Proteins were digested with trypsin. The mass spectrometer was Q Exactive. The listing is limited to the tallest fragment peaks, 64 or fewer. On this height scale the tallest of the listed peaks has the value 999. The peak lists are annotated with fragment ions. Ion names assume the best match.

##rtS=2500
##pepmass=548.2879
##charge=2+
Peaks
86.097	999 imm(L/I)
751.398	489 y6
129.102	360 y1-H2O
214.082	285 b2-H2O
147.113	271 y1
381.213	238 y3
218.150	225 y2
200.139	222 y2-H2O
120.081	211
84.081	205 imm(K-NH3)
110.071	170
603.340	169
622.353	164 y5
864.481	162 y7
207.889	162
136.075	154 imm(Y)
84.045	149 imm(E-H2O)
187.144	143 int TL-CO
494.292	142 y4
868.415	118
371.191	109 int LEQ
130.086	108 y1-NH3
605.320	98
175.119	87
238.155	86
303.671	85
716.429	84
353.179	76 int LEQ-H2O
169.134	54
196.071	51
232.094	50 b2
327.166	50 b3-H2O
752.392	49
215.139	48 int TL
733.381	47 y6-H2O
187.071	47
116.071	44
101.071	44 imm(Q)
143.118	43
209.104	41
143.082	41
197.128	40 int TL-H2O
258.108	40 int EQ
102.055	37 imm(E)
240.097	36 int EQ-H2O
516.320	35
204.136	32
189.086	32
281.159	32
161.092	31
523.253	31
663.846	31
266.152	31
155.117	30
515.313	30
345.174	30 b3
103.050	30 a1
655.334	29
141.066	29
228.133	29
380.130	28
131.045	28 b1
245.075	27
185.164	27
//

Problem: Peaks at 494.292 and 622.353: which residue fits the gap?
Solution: A gap of 128.061 fits glutamine (Q), residue mass 128.059.

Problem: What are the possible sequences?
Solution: {"[+43.0058]-STLEQLYAK": "very likely"}

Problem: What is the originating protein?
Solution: Sulfurtransferase (WJ68_32940, A0ABD4EC19, Burkholderia ubonensis), residues 2 to 10; it is shared, with other genes numbering 4.